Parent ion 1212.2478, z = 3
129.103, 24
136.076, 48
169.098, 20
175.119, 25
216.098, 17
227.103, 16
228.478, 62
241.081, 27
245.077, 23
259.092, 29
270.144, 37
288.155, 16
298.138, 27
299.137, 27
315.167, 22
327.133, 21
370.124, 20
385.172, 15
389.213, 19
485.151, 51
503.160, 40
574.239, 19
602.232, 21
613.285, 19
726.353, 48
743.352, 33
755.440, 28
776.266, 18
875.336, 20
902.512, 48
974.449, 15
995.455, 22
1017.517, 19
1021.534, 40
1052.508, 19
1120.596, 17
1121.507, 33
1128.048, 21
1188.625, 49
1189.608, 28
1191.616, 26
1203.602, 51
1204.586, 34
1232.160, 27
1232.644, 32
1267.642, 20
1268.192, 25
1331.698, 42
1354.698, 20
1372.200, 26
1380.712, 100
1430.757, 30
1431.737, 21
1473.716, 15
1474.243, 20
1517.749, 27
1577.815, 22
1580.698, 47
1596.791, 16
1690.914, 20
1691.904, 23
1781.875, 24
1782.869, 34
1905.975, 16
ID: EEEDVSGEPEASPSADTTILFVKGEDFPANNIVK
Est. probability: 0.90
Modifications: none
Chemical formula: C158H244N38O60
Explained intensity: 46%
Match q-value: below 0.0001
Protein: Translocon-associated protein subunit alpha (SSR1, P43307)
Location: 69-102
Neutral mass: 3633.722 Da
Residues whose order the peaks leave open: E3-D4, G7-E8, P9-E10, P13-I19, G24-E25, P28-K34
Annotation:
- y7, 755.440
- y8, 902.512
- y9, 1017.517
- y11, 1203.602
- y12, 1331.698
- y13, 1430.757
- y14, 1577.815
- y15, 1690.914
- y22^2+, 1188.625
- y23^2+, 1232.160
- y24^2+, 1267.642
- y26^2+, 1380.712
- y28^2+, 1473.716
- b2, 259.092
- b4, 503.160
- b5, 602.232
- b8, 875.336
- y1-H2O, 129.103
- y26-NH3^2+, 1372.200
- b2-H2O, 241.081
- b3-H2O, 370.124
- b4-H2O, 485.151
- a5, 574.239
- int(PEA), 298.138
- int(KGE), 315.167
- int(PEAS), 385.172
- y15 iso1, 1691.904

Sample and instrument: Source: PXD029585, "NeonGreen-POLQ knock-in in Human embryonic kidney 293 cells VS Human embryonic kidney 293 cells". Source species: Homo sapiens. Conditions of this sample: strain: HEK-293T; material: nuclear extract; extract: mNeonGreen-Trap immunoprecipitation. Enzyme: trypsin. Mass spectrometer Orbitrap Exploris 480, fragmentation HCD.